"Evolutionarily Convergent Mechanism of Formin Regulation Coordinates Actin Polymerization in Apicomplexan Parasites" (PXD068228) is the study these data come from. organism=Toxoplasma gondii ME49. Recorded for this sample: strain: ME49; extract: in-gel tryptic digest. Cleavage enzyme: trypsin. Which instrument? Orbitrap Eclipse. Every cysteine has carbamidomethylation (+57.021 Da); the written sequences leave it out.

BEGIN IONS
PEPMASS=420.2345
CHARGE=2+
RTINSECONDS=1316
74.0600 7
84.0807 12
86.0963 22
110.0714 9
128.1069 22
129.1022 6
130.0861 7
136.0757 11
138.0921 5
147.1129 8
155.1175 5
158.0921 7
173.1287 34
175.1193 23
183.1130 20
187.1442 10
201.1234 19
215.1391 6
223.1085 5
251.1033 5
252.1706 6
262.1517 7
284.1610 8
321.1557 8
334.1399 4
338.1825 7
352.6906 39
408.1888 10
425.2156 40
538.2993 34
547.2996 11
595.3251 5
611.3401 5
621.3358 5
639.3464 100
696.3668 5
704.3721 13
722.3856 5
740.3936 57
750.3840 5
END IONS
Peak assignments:
175.1193	y1
338.1825	y2
425.2156	y3
538.2993	y4
639.3464	y5
740.3936	y6
201.1234	b2
158.0921	y1-NH3
321.1557	y2-NH3
408.1888	y3-NH3
621.3358	y5-H2O
722.3856	y6-H2O
183.1130	b2-H2O
284.1610	b3-H2O
173.1287	a2
187.1442	internal TL-CO
215.1391	internal TL
223.1085	internal SY-CO
251.1033	internal SY
74.0600	Imm-T
86.0963	Imm-L/I
136.0757	Imm-Y
Candidates: {"VTTLSYR": 0.99}
Chemical formula: C37H62N10O12; Precursor mass error: -0.5 ppm; Bonds covered: 6 of 6; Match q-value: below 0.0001; Species: Toxoplasma gondii; Precursor neutral mass: 838.454 Da; Order not shown by the fragments: none